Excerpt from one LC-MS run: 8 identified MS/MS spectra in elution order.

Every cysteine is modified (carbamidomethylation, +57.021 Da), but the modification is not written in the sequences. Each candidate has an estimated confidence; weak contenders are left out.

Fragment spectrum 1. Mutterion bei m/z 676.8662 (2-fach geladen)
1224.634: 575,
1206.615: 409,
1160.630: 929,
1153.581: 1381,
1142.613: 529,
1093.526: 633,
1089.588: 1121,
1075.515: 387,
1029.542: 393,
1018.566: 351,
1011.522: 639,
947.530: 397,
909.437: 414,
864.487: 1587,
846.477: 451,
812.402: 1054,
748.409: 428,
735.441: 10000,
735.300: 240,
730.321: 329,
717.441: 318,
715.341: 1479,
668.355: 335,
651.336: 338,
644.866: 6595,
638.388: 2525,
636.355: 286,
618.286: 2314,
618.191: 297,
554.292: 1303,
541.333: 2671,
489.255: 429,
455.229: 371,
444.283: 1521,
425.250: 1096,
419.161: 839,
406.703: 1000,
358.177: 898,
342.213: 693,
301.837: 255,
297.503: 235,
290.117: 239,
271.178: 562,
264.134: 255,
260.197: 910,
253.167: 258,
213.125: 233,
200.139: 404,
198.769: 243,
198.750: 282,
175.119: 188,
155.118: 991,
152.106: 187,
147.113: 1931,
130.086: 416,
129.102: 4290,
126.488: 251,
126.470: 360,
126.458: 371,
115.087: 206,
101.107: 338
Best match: KAAAM(+15.99)EPPPPSLK
Certainty: 0.99
Calculated monoisotopic mass: 1351.7170 Da; Precursor mass error: +0.6 ppm; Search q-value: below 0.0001
Fragment assignments: 147.113: y1, 260.197: y2, 444.283: y4, 541.333: y5, 638.388: y6, 735.441: y7, 864.487: y8, 1011.522: y9, 1153.581: y11, 1224.634: y12, 200.139: b2, 271.178: b3, 342.213: b4, 489.255: b5, 618.286: b6, 715.341: b7, 358.177: b7(2+), 812.402: b8, 406.703: b8(2+), 909.437: b9, 455.229: b9(2+), 1093.526: b11, 1206.615: b12, 129.102: y1-H2O, 130.086: y1-NH3, 717.441: y7-H2O, 846.477: y8-H2O, 1089.588: y11-CH4SO, 1160.630: y12-CH4SO, 253.167: b3-H2O, 425.250: b5-CH4SO, 554.292: b6-CH4SO, 1029.542: b11-CH4SO, 1075.515: b11-H2O, 101.107: a1, 644.866: precursor-CH4SO(2+), 668.355: precursor-NH3(2+), 290.117: AAM(+15.99) internal, 419.161: AAM(+15.99)E internal

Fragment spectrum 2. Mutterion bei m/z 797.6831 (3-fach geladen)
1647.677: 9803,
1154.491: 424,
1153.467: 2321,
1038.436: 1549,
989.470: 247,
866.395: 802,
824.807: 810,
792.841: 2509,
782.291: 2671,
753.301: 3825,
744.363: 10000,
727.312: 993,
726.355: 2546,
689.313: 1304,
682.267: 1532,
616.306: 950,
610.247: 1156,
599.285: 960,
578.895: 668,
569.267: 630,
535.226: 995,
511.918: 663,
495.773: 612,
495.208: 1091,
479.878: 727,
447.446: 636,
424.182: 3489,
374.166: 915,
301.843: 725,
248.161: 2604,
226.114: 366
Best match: NKQSSAQPPNDADGDIAM(+15.99)GDDTK
Certainty: 0.90
Calculated monoisotopic mass: 2390.0292 Da; Precursor mass error: -0.7 ppm; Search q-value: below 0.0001
Fragment assignments: 248.161: y2, 535.226: y5, 682.267: y6, 753.301: y7, 866.395: y8, 1038.436: y10, 1153.467: y11, 1647.677: y16, 616.306: b6, 744.363: b7, 689.313: y7-CH4SO, 599.285: b6-NH3, 726.355: b7-H2O, 374.166: QSSA internal, 424.182: PPND internal, 610.247: PPNDAD internal

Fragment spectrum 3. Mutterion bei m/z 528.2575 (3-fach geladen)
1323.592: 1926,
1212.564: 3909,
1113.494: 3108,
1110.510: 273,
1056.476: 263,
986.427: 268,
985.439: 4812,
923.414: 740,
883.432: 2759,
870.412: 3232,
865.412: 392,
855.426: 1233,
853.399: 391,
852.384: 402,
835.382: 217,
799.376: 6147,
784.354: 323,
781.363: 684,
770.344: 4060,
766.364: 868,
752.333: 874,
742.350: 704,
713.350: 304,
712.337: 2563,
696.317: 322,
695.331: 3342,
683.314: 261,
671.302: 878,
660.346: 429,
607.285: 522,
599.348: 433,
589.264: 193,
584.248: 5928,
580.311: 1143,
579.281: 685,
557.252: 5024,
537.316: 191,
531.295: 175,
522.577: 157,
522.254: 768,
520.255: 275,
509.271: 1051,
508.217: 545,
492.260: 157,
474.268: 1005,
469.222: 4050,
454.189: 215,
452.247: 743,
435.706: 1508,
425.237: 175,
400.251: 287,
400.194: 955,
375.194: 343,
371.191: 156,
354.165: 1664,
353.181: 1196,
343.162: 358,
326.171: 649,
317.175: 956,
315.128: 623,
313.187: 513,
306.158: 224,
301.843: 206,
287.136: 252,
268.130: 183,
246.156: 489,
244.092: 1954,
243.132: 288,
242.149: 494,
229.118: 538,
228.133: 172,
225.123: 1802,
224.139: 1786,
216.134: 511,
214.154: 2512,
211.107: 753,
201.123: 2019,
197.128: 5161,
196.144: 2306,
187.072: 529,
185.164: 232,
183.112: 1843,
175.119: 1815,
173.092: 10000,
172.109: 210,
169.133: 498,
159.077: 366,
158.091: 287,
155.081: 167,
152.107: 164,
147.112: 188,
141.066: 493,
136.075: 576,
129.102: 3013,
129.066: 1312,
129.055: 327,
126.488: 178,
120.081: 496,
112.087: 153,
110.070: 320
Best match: QLEVGADASKDYMR
Certainty: 0.99
Calculated monoisotopic mass: 1581.7457 Da; Precursor mass error: +3.1 ppm; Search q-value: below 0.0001
Fragment assignments: 175.119: y1, 306.158: y2, 469.222: y3, 584.248: y4, 712.337: y5, 799.376: y6, 400.194: y6(2+), 870.412: y7, 435.706: y7(2+), 985.439: y8, 1056.476: y9, 1113.494: y10, 557.252: y10(2+), 1212.564: y11, 671.302: y12(2+), 242.149: b2, 371.191: b3, 713.350: b7, 158.091: y1-NH3, 781.363: y6-H2O, 1323.592: y12-H2O, 224.139: b2-H2O, 225.123: b2-NH3, 353.181: b3-H2O, 354.165: b3-NH3, 452.247: b4-H2O, 509.271: b5-H2O, 580.311: b6-H2O, 695.331: b7-H2O, 696.317: b7-NH3, 766.364: b8-H2O, 853.399: b9-H2O, 214.154: a2, 522.254: precursor-H2O(3+), 522.577: precursor-NH3(3+), 129.066: GA internal, 141.066: AS-H2O internal, 159.077: AS internal, 187.072: AD internal, 201.123: EV-CO internal, 211.107: EV-H2O internal, 216.134: SK internal, 228.133: VGA internal, 229.118: EV internal, 243.132: LE internal, 244.092: GAD internal, 315.128: GADA internal, 343.162: VGAD internal, 112.087: R-NH3 immonium, 136.075: Y immonium

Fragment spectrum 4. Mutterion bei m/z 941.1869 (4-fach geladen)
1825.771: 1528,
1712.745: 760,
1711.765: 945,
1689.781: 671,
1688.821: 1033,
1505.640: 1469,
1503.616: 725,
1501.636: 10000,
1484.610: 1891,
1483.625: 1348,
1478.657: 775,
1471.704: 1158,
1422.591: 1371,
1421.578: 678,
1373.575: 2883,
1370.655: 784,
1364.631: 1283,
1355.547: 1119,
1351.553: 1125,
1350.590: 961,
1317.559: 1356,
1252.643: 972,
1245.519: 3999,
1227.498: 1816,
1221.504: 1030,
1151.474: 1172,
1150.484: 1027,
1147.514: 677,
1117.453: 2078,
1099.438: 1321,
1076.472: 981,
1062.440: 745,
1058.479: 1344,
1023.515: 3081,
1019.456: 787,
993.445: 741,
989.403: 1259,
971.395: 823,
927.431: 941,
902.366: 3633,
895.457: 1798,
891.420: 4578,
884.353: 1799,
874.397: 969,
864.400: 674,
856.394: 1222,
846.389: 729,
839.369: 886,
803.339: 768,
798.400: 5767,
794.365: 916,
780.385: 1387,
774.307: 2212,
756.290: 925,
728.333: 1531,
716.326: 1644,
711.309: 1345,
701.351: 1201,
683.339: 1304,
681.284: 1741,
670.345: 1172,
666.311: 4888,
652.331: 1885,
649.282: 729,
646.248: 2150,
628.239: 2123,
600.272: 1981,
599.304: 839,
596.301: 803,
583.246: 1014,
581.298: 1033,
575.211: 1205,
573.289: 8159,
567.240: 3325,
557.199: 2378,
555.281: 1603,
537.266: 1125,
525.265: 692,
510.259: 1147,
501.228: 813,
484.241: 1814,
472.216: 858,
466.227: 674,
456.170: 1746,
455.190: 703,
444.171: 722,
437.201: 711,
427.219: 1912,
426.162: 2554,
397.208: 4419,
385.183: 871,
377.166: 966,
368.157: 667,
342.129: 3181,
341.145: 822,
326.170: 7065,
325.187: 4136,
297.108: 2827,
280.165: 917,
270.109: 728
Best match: EAGGEMAQQSQQQQPINPDEPQPSIETAAQPVEASA
Certainty: 0.90
Calculated monoisotopic mass: 3760.7122 Da; Precursor mass error: +1.7 ppm; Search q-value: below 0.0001
Fragment assignments: 377.166: y4, 573.289: y6, 701.351: y7, 444.171: b5, 575.211: b6, 646.248: b7, 774.307: b8, 902.366: b9, 989.403: b10, 1117.453: b11, 1245.519: b12, 1373.575: b13, 1501.636: b14, 1711.765: b16, 555.281: y6-H2O, 683.339: y7-H2O, 927.431: y10-NH3, 426.162: b5-H2O, 557.199: b6-H2O, 628.239: b7-H2O, 756.290: b8-H2O, 884.353: b9-H2O, 971.395: b10-H2O, 1099.438: b11-H2O, 1227.498: b12-H2O, 1355.547: b13-H2O, 1483.625: b14-H2O, 1484.610: b14-NH3, 325.187: PIN internal, 326.170: PVE internal, 342.129: PDE internal, 385.183: QQQ internal, 397.208: PVEA internal, 427.219: PSIE internal, 456.170: NPDE internal, 472.216: QQSQ internal, 484.241: PVEAS internal, 537.266: PINPD internal, 567.240: PDEPQ internal, 599.304: PSIETA internal, 652.331: PQPSIE internal, 666.311: PINPDE internal

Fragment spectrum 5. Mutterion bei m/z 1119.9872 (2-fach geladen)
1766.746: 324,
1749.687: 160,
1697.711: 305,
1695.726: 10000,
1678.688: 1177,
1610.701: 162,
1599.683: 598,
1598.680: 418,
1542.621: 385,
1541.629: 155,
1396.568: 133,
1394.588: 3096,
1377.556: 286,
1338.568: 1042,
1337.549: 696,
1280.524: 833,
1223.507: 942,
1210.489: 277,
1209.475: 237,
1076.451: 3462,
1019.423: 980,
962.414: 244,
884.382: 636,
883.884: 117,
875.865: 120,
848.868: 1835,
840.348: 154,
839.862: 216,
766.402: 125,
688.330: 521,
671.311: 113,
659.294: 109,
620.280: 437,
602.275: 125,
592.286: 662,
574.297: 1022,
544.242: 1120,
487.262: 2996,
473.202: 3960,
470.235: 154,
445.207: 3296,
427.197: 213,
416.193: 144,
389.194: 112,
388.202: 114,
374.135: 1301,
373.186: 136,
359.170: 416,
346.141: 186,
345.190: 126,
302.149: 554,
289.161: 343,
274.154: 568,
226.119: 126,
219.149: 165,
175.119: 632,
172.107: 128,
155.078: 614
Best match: (-17.03)-QDFVAPGFGGGFGGNCNSPTNR
Certainty: 0.99
Calculated monoisotopic mass: 2237.9549 Da; Precursor mass error: +2.2 ppm; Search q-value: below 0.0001
Fragment assignments: 175.119: y1, 289.161: y2, 487.262: y4, 574.297: y5, 688.330: y6, 962.414: y8, 1019.423: y9, 1076.451: y10, 1223.507: y11, 1280.524: y12, 1337.549: y13, 1394.588: y14, 1541.629: y15, 1598.680: y16, 1695.726: y17, 1766.746: y18, 883.884: y18(2+), 374.135: b3, 473.202: b4, 544.242: b5, 373.186: y3-NH3, 470.235: y4-NH3, 671.311: y6-NH3, 1377.556: y14-NH3, 1678.688: y17-NH3, 839.862: y17-NH3(2+), 884.382: b9-H2O, 346.141: a3, 445.207: a4, 226.119: APG internal, 302.149: PGF internal, 359.170: PGFG internal, 416.193: PGFGG internal, 1599.683: y16 M+1

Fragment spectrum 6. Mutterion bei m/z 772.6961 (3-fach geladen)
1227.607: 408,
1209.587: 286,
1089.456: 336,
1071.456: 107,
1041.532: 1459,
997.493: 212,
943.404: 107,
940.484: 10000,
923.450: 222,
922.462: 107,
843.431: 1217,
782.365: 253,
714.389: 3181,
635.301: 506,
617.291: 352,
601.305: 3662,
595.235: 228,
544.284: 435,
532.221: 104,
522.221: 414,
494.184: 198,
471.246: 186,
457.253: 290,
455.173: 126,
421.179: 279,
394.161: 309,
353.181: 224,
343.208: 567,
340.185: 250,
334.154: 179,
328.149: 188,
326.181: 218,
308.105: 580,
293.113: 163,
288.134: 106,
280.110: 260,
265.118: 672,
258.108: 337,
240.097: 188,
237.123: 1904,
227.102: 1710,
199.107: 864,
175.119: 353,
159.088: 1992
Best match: TYEQLFCFWTPEIGSNPAR
Certainty: 0.99
Calculated monoisotopic mass: 2315.0681 Da; Precursor mass error: -0.7 ppm; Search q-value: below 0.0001
Fragment assignments: 175.119: y1, 343.208: y3, 457.253: y4, 544.284: y5, 601.305: y6, 714.389: y7, 843.431: y8, 940.484: y9, 1041.532: y10, 1227.607: y11, 265.118: b2, 394.161: b3, 522.221: b4, 635.301: b5, 782.365: b6, 326.181: y3-NH3, 923.450: y9-NH3, 617.291: b5-H2O, 1071.456: b8-H2O, 237.123: a2, 199.107: TP internal, 227.102: PE internal, 240.097: EQ-H2O internal, 258.108: EQ internal, 280.110: FC-CO internal, 288.134: WT internal, 293.113: YE internal, 308.105: FC internal, 328.149: TPE internal, 334.154: FW internal, 340.185: PEI internal, 455.173: FCF internal, 494.184: CFW internal, 595.235: CFWT internal

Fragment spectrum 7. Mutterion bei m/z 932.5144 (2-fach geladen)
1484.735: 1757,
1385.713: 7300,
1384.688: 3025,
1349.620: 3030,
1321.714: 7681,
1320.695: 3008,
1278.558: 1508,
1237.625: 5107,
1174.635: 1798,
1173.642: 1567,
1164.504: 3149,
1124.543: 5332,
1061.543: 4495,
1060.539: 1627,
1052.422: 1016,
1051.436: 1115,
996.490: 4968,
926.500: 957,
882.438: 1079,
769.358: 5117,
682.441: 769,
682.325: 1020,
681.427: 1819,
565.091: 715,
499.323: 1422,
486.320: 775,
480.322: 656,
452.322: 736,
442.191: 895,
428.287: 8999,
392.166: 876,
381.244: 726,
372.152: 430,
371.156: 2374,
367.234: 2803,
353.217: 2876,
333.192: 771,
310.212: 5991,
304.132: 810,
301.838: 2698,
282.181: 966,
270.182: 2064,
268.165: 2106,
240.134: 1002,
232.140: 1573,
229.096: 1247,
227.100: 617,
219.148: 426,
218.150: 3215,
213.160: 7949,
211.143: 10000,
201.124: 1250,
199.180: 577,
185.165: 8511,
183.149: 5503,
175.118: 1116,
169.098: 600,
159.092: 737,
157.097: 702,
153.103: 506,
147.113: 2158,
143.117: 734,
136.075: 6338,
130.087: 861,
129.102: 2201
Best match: GIPLVFLQNISGFM(+15.99)VGR
Certainty: 0.99
Calculated monoisotopic mass: 1863.0077 Da; Precursor mass error: +3.5 ppm; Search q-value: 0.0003
Fragment assignments: 175.118: y1, 232.140: y2, 682.325: y6, 769.358: y7, 882.438: y8, 996.490: y9, 1124.543: y10, 1237.625: y11, 1384.688: y12, 268.165: b3, 381.244: b4, 480.322: b5, 1060.539: y10-CH4SO, 1320.695: y12-CH4SO, 153.103: b2-H2O, 143.117: a2, 452.322: a5

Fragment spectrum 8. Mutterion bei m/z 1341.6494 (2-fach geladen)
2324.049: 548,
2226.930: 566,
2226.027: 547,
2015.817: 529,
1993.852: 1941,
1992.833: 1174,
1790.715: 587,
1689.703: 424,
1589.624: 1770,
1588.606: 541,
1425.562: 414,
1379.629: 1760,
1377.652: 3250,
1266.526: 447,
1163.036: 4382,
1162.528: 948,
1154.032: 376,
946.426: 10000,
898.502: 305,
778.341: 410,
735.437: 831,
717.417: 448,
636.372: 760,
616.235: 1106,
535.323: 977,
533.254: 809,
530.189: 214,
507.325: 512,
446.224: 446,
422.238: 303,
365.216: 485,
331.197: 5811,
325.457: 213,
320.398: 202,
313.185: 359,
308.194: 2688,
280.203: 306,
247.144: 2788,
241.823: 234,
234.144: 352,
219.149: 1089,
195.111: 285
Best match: VFLPPIGGLTVYCFGDPANMSDPSK
Certainty: 0.90
Calculated monoisotopic mass: 2681.2869 Da; Precursor mass error: -1.0 ppm; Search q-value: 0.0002
Fragment assignments: 234.144: y2, 331.197: y3, 446.224: y4, 533.254: y5, 778.341: y7, 946.426: y9, 1425.562: y13, 2226.027: y21, 247.144: b2, 313.185: y3-H2O, 219.149: a2, 195.111: PP internal, 308.194: LPP internal, 365.216: PPIG internal, 422.238: PPIGG internal, 535.323: PPIGGL internal, 616.235: PANMSD internal

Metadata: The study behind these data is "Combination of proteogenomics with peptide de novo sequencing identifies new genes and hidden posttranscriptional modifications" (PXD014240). The sample was obtained from Sordaria macrospora. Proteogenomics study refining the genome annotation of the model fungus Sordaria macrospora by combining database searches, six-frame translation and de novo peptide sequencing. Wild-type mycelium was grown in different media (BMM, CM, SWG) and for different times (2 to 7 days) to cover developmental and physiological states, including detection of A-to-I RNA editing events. Proteolysis was carried out with trypsin.